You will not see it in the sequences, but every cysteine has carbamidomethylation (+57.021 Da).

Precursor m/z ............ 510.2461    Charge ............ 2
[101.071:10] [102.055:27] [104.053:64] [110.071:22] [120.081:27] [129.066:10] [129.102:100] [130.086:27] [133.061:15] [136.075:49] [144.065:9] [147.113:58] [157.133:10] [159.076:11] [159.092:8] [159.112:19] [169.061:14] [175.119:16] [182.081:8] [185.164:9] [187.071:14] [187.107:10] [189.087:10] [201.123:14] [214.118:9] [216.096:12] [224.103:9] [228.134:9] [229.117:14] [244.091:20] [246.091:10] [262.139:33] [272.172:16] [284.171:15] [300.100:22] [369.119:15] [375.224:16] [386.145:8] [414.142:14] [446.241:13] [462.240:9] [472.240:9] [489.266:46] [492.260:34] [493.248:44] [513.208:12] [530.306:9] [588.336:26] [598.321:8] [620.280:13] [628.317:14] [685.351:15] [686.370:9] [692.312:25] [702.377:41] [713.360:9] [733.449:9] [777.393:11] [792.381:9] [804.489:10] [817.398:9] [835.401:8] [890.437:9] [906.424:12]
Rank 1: EGMNVNLDK
Posterior probability: 99%
Competing matches: none found
Mods: none; Elemental formula: C41H70N12O16S; Explained intensity: 47%; Backbone bonds with an ion: 8 of 8; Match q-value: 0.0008; Measured neutral mass: 1018.478 Da; Order not fixed by the main ion series: none
Ion assignments: 102.055: a1; 104.053: imm M; 129.102: y1-H2O; 130.086: y1-NH3; 147.113: y1; 159.076: a2; 169.061: b2-H2O; 187.071: b2; 262.139: y2; 300.100: b3-H2O; 375.224: y3; 414.142: b4-H2O; 472.240: y4-NH3; 489.266: y4; 513.208: b5-H2O; 588.336: y5; 685.351: y6-NH3; 702.377: y6; 890.437: y8

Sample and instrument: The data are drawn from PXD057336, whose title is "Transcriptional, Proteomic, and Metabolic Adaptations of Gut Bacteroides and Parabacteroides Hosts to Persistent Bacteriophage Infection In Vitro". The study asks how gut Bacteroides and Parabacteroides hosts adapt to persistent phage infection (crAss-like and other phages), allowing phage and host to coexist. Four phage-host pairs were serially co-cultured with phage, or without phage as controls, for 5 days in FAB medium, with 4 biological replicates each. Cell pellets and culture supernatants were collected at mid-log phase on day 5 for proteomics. The proteins underwent trypsin digestion. Fragmentation: HCD; instrument: Orbitrap Exploris 480.